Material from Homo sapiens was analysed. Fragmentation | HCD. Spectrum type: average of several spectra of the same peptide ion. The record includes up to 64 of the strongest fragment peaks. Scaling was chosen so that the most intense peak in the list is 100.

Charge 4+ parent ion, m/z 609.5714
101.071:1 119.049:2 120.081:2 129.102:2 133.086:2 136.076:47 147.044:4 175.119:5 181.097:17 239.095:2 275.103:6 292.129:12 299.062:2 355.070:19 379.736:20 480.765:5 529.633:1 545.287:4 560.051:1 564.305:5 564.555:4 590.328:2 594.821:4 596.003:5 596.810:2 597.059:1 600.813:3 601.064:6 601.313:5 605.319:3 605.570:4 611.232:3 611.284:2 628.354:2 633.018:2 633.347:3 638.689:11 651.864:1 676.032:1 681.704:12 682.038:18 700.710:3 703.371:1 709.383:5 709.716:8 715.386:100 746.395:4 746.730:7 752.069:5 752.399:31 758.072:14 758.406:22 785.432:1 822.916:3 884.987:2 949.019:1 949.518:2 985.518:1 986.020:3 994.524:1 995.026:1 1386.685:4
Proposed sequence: YQTEQSLRQLVESDINSLRR, 99%
Mods: none
Calculated monoisotopic mass: 2434.2564 Da
Explained intensity: 63%
Bond coverage: 11 of 19
Order not shown by the fragments: S6-R8, Q9-L10, S13-D14, I15-R19
Assigned peaks: 101.071 imm(Q), 136.076 imm(Y), 175.119 y1, 275.103 b2-NH3, 292.129 b2, 379.736 y6²⁺, 480.765 y8²⁺, 545.287 y9²⁺, 594.821 y10²⁺, 596.003 y15³⁺, 605.319 prec-NH3⁴⁺, 605.570 prec-NH3⁴⁺ M+1, 628.354 y5-NH3, 638.689 y16³⁺, 681.704 y17³⁺, 682.038 y17³⁺ M+1, 715.386 y12²⁺, 758.072 y19³⁺, 758.406 y19³⁺ M+1, 884.987 y15-NH3²⁺, 949.019 y16-NH3²⁺, 949.518 y16-NH3²⁺ M+1